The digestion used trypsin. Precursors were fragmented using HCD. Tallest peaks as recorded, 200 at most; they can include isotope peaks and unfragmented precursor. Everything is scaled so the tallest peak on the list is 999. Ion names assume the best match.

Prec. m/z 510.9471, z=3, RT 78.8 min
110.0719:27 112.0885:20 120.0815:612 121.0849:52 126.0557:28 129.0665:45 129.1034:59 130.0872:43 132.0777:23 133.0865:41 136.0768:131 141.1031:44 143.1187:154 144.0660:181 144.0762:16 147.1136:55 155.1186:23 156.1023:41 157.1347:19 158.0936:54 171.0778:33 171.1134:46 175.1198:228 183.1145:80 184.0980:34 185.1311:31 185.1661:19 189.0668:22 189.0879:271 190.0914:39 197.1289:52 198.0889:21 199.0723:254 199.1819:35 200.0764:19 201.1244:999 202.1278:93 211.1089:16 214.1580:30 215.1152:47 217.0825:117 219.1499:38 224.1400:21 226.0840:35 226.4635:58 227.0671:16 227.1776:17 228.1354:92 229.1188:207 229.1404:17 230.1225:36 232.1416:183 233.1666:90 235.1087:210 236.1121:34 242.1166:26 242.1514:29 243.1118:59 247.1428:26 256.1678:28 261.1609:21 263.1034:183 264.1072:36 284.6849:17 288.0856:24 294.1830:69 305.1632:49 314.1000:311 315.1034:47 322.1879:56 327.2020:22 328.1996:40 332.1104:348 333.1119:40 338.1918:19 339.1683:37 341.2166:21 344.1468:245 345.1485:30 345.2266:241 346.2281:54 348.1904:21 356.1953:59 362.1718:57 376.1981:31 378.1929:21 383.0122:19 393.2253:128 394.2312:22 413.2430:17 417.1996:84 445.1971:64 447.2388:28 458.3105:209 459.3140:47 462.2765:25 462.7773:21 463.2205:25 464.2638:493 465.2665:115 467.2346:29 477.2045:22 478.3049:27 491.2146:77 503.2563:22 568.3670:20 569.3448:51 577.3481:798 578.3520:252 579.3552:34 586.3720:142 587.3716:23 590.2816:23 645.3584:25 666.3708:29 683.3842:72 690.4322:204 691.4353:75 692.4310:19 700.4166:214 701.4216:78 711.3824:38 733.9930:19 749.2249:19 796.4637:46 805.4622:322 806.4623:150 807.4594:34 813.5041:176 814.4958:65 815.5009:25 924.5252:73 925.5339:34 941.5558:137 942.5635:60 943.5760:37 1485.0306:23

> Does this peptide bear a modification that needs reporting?
No, nothing to report.

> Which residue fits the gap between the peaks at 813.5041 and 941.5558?
Difference 128.0517, in line with glutamine (Q) (residue mass 128.0586).

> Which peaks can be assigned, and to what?
y1 +R = 175.1198 | y2 +G = 232.1416 | y3 +I = 345.2266 | y4 +L = 458.3105 | y5 +Q = 586.3720 | y6 +N = 700.4166 | y7 +L = 813.5041 | y8 +Q = 941.5558 | b2 +DL = 229.1188 | b3 +D = 344.1468 | b4 +F = 491.2146 | b5 +V = 590.2816 | y1-NH3 = 158.0936 | y2-NH3 = 215.1152 | y3-NH3 = 328.1996 | y5-NH3 = 569.3448 | y6-NH3 = 683.3842 | y7-NH3 = 796.4637 | y8-NH3 = 924.5252 | b2-H2O = 211.1089 | a2 = 201.1244 | a4 = 463.2205 | int QLN = 356.1953 | int DFV = 362.1718 | Imm-R-NH3 = 112.0885 | Imm-F = 120.0815 | Imm-F M+1 = 121.0849 | a2 M+1 = 202.1278 | b2 M+1 = 230.1225 | b3 M+1 = 345.1485 | y3 M+1 = 346.2281 | y4 M+1 = 459.3140 | y5 M+1 = 587.3716 | y6 M+1 = 701.4216 | y8-NH3 M+1 = 925.5339 | y8 M+1 = 942.5635

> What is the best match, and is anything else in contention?
DLDFVQLNQLIGR (very high)
Apparently also in the isolation window: DTDILAAFR/2 at m/z 511.27, with b2 = 217.0825 | y2 = 322.1879 | b3 = 332.1104 | y3 = 393.2253 | b4 = 445.1971 | y4 = 464.2638 | y5 = 577.3481 | y6 = 690.4322 | y7 = 805.4622